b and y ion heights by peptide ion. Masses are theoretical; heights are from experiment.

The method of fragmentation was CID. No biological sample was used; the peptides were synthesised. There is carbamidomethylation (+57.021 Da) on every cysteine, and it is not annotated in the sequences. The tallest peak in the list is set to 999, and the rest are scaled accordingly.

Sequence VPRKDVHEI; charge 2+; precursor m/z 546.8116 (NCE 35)
mz:197.128, RelativeIntensity:40, label:b2+
mz:261.145, RelativeIntensity:10, label:y2+
mz:353.230, RelativeIntensity:10, label:b3+
mz:398.203, RelativeIntensity:60, label:y3+
mz:416.743, RelativeIntensity:450, label:b7++
mz:448.751, RelativeIntensity:30, label:y7++
mz:481.325, RelativeIntensity:999, label:b4+
mz:497.272, RelativeIntensity:280, label:y4+
mz:596.352, RelativeIntensity:380, label:b5+
mz:612.299, RelativeIntensity:10, label:y5+
mz:695.420, RelativeIntensity:90, label:b6+
mz:740.394, RelativeIntensity:10, label:y6+
mz:832.479, RelativeIntensity:120, label:b7+

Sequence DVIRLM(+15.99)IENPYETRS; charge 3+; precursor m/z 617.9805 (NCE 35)
mz:215.103, RelativeIntensity:88, label:b2+
mz:328.187, RelativeIntensity:29, label:b3+
mz:363.199, RelativeIntensity:147, label:y3+
mz:372.707, RelativeIntensity:88, label:b6++
mz:376.682, RelativeIntensity:999, label:y6++
mz:429.249, RelativeIntensity:88, label:b7++
mz:433.704, RelativeIntensity:147, label:y7++
mz:484.288, RelativeIntensity:88, label:b4+
mz:492.241, RelativeIntensity:294, label:y4+
mz:493.771, RelativeIntensity:294, label:b8++
mz:498.225, RelativeIntensity:59, label:y8++
mz:550.792, RelativeIntensity:353, label:b9++
mz:554.767, RelativeIntensity:59, label:y9++
mz:597.372, RelativeIntensity:118, label:b5+
mz:599.318, RelativeIntensity:206, label:b10++
mz:655.305, RelativeIntensity:206, label:y5+
mz:680.850, RelativeIntensity:147, label:b11++
mz:684.827, RelativeIntensity:59, label:y11++
mz:744.407, RelativeIntensity:264, label:b6+
mz:745.371, RelativeIntensity:235, label:b12++
mz:752.357, RelativeIntensity:793, label:y6+
mz:762.877, RelativeIntensity:118, label:y12++
mz:795.895, RelativeIntensity:59, label:b13++
mz:819.419, RelativeIntensity:676, label:y13++
mz:857.491, RelativeIntensity:176, label:b7+
mz:866.400, RelativeIntensity:411, label:y7+
mz:873.946, RelativeIntensity:88, label:b14++
mz:986.534, RelativeIntensity:206, label:b8+
mz:995.443, RelativeIntensity:59, label:y8+
mz:1100.577, RelativeIntensity:294, label:b9+

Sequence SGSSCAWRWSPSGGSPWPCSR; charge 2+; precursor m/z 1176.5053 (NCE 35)
mz:519.234, RelativeIntensity:508, label:y4+
mz:550.193, RelativeIntensity:35, label:b6+
mz:583.246, RelativeIntensity:18, label:b10++
mz:594.267, RelativeIntensity:18, label:y11++
mz:631.772, RelativeIntensity:18, label:b11++
mz:637.783, RelativeIntensity:18, label:y12++
mz:705.314, RelativeIntensity:88, label:y5+
mz:732.310, RelativeIntensity:18, label:b14++
mz:736.272, RelativeIntensity:35, label:b7+
mz:775.826, RelativeIntensity:53, label:b15++
mz:802.366, RelativeIntensity:614, label:y6+
mz:808.873, RelativeIntensity:88, label:y14++
mz:824.352, RelativeIntensity:35, label:b16++
mz:889.398, RelativeIntensity:140, label:y7+
mz:892.373, RelativeIntensity:543, label:b8+
mz:901.913, RelativeIntensity:123, label:y15++
mz:917.392, RelativeIntensity:123, label:b17++
mz:937.431, RelativeIntensity:368, label:y16++
mz:946.420, RelativeIntensity:210, label:y8+
mz:1003.441, RelativeIntensity:438, label:y9+
mz:1017.447, RelativeIntensity:175, label:y17++
mz:1045.933, RelativeIntensity:105, label:b19++
mz:1060.963, RelativeIntensity:123, label:y18++
mz:1078.452, RelativeIntensity:263, label:b9+
mz:1089.449, RelativeIntensity:35, label:b20++
mz:1090.474, RelativeIntensity:123, label:y10+
mz:1104.479, RelativeIntensity:158, label:y19++
mz:1132.989, RelativeIntensity:350, label:y20++
mz:1165.484, RelativeIntensity:280, label:b10+
mz:1187.526, RelativeIntensity:999, label:y11+
mz:1262.537, RelativeIntensity:18, label:b11+
mz:1274.558, RelativeIntensity:946, label:y12+
mz:1349.569, RelativeIntensity:158, label:b12+
mz:1406.591, RelativeIntensity:228, label:b13+
mz:1460.638, RelativeIntensity:929, label:y13+
mz:1463.612, RelativeIntensity:193, label:b14+
mz:1550.644, RelativeIntensity:508, label:b15+
mz:1616.739, RelativeIntensity:18, label:y14+
mz:1647.697, RelativeIntensity:35, label:b16+
mz:1833.776, RelativeIntensity:876, label:b17+

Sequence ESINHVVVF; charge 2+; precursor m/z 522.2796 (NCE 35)
mz:166.086, RelativeIntensity:500, label:y1+
mz:265.155, RelativeIntensity:729, label:y2+
mz:340.672, RelativeIntensity:30, label:b6++
mz:364.223, RelativeIntensity:20, label:y3+
mz:390.206, RelativeIntensity:90, label:b7++
mz:439.740, RelativeIntensity:739, label:b8++
mz:444.209, RelativeIntensity:10, label:b4+
mz:457.758, RelativeIntensity:10, label:y8++
mz:463.292, RelativeIntensity:20, label:y4+
mz:581.268, RelativeIntensity:30, label:b5+
mz:680.336, RelativeIntensity:100, label:b6+
mz:714.393, RelativeIntensity:30, label:y6+
mz:779.405, RelativeIntensity:999, label:b7+
mz:827.477, RelativeIntensity:20, label:y7+
mz:878.473, RelativeIntensity:989, label:b8+

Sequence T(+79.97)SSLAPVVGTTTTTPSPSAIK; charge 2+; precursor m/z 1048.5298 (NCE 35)
mz:331.234, RelativeIntensity:10, label:y3+
mz:356.085, RelativeIntensity:40, label:b3+
mz:469.169, RelativeIntensity:40, label:b4+
mz:515.319, RelativeIntensity:140, label:y5+
mz:540.207, RelativeIntensity:180, label:b5+
mz:602.351, RelativeIntensity:30, label:y6+
mz:637.259, RelativeIntensity:10, label:b6+
mz:699.404, RelativeIntensity:649, label:y7+
mz:736.328, RelativeIntensity:50, label:b7+
mz:778.930, RelativeIntensity:330, label:y16++
mz:800.451, RelativeIntensity:430, label:y8+
mz:814.449, RelativeIntensity:350, label:y17++
mz:835.396, RelativeIntensity:90, label:b8+
mz:870.991, RelativeIntensity:70, label:y18++
mz:892.418, RelativeIntensity:30, label:b9+
mz:901.499, RelativeIntensity:200, label:y9+
mz:914.507, RelativeIntensity:100, label:y19++
mz:958.023, RelativeIntensity:70, label:y20++
mz:993.465, RelativeIntensity:40, label:b10+
mz:1002.547, RelativeIntensity:290, label:y10+
mz:1094.513, RelativeIntensity:10, label:b11+
mz:1103.594, RelativeIntensity:210, label:y11+
mz:1195.561, RelativeIntensity:20, label:b12+
mz:1204.642, RelativeIntensity:240, label:y12+
mz:1261.663, RelativeIntensity:869, label:y13+
mz:1296.608, RelativeIntensity:70, label:b13+
mz:1360.732, RelativeIntensity:360, label:y14+
mz:1397.656, RelativeIntensity:50, label:b14+
mz:1459.800, RelativeIntensity:20, label:y15+
mz:1556.853, RelativeIntensity:999, label:y16+
mz:1627.890, RelativeIntensity:80, label:y17+
mz:1740.974, RelativeIntensity:10, label:y18+
mz:1949.947, RelativeIntensity:10, label:b20+

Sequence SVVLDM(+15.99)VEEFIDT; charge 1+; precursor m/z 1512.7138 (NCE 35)
mz:624.288, RelativeIntensity:20, label:y5+
mz:661.323, RelativeIntensity:40, label:b6+
mz:760.391, RelativeIntensity:80, label:b7+
mz:852.399, RelativeIntensity:40, label:y7+
mz:889.434, RelativeIntensity:110, label:b8+
mz:999.434, RelativeIntensity:40, label:y8+
mz:1018.476, RelativeIntensity:260, label:b9+
mz:1165.545, RelativeIntensity:659, label:b10+
mz:1227.545, RelativeIntensity:30, label:y10+
mz:1278.629, RelativeIntensity:999, label:b11+
mz:1326.613, RelativeIntensity:40, label:y11+
mz:1393.656, RelativeIntensity:659, label:b12+

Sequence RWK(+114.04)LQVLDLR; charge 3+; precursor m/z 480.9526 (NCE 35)
mz:175.119, RelativeIntensity:70, label:y1+
mz:258.661, RelativeIntensity:40, label:y4++
mz:288.203, RelativeIntensity:999, label:y2+
mz:293.166, RelativeIntensity:50, label:b3++
mz:308.195, RelativeIntensity:40, label:y5++
mz:343.188, RelativeIntensity:140, label:b2+
mz:349.708, RelativeIntensity:370, label:b4++
mz:372.224, RelativeIntensity:70, label:y6++
mz:403.230, RelativeIntensity:390, label:y3+
mz:413.738, RelativeIntensity:609, label:b5++
mz:428.766, RelativeIntensity:70, label:y7++
mz:463.272, RelativeIntensity:839, label:b6++
mz:516.314, RelativeIntensity:959, label:y4+
mz:519.814, RelativeIntensity:320, label:b7++
mz:549.835, RelativeIntensity:40, label:y8++
mz:577.327, RelativeIntensity:519, label:b8++
mz:585.326, RelativeIntensity:200, label:b3+
mz:615.382, RelativeIntensity:899, label:y5+
mz:633.870, RelativeIntensity:30, label:b9++
mz:698.410, RelativeIntensity:200, label:b4+
mz:743.441, RelativeIntensity:230, label:y6+
mz:826.468, RelativeIntensity:70, label:b5+
mz:856.525, RelativeIntensity:30, label:y7+

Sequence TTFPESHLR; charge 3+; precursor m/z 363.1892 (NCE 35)
mz:175.119, RelativeIntensity:100, label:y1+
mz:203.103, RelativeIntensity:170, label:b2+
mz:256.651, RelativeIntensity:80, label:y4++
mz:288.203, RelativeIntensity:10, label:y2+
mz:350.171, RelativeIntensity:10, label:b3+
mz:369.698, RelativeIntensity:150, label:y6++
mz:443.233, RelativeIntensity:999, label:y7++
mz:493.756, RelativeIntensity:60, label:y8++
mz:512.294, RelativeIntensity:20, label:y4+